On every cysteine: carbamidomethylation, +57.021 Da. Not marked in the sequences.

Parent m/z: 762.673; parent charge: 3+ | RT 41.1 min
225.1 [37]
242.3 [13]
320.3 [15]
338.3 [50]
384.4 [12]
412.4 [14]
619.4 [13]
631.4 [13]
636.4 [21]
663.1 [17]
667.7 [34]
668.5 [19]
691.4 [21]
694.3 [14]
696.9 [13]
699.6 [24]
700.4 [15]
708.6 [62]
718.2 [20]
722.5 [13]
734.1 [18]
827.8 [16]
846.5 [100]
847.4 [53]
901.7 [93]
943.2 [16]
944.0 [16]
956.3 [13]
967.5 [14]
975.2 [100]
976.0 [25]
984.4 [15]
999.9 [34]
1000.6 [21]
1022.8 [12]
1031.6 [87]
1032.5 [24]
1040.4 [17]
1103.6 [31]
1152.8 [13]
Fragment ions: y6 (636.4); y8 (846.5); y11++ (619.4); y14++ (827.8); y15++ (901.7); y16++ (975.2); y17++ (1031.6); y18+++ (734.1); b2 (225.1); b3 (338.3); y17-H2O++ (1022.8); b3-H2O (320.3); y8 isotope (847.4)
Candidate sequences:
* SHLFFCTREM[+15.9949]DPICGTNGK (prob. 0.99)
Modifications: oxidation on M10 | Elemental formula: C96H148N28O31S3 | Monoisotopic mass: 2285.0027 Da | Share of listed intensity explained: 53% | Bonds covered: 8 of 18 | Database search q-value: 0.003 | Precursor neutral mass: 2284.997 Da

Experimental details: This one is from Sus scrofa domesticus. Recorded for this sample: strain: Pietrain; material: ejaculated spermatozoa; health: mature fertile; fraction: gel band 18; extract: SDS extraction, SDS-PAGE in-gel tryptic digest. Protein cleavage by trypsin. The instrument was LTQ Orbitrap Velos, and the fragmentation method was CID. Expect fragment mass errors of up to 0.5 m/z.